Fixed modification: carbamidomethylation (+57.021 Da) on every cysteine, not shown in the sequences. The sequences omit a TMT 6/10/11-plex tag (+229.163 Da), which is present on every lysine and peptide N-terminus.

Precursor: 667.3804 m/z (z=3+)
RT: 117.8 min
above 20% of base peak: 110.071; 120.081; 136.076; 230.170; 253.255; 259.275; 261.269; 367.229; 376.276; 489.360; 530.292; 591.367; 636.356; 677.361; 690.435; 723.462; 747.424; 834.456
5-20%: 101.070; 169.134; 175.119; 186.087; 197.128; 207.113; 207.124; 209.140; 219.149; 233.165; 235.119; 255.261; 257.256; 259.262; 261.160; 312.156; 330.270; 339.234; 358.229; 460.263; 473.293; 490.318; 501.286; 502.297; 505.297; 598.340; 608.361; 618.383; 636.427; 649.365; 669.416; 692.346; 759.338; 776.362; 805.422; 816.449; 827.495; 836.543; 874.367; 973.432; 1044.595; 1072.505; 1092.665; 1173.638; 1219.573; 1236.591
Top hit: QFLESPLEHVTNK
Posterior probability: 99%
Molecular formula: C85[13C]8H148N20[15N]2O26
Monoisotopic mass: 1999.1144 Da
Error: +2.5 ppm
Cleavages seen: 11 of 12
Protein: Heterogeneous nuclear ribonucleoprotein R (MGAL_10B033442, A0A8B6EPK5)
Species: Mytilus galloprovincialis
Precursor neutral mass: 1999.119 Da
Residues the ladder does not order: P6-L7
Peak annotations: 101.070 [immonium Q], 110.071 [immonium H], 120.081 [immonium F], 230.170 [whole tag], 358.229 [b1+], 376.276 [y1+], 473.293 [y2-NH3+], 490.318 [y2+], 505.297 [b2+], 591.367 [y3+], 618.383 [b3+], 677.361 [int PLEHVT], 690.435 [y4+], 747.424 [b4+], 816.449 [b5-H2O+], 827.495 [y5+], 834.456 [b5+], 1044.595 [b7+], 1173.638 [b8+]

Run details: Material from Mytilus galloprovincialis was analysed. Sample details: run type: fraction series; material: hemocytes; tmt mix: 5 control and 5 Vibrio splendidus infected pools; fraction: high pH fraction 6. Enzyme: trypsin. Spectrometer: LTQ Orbitrap Elite.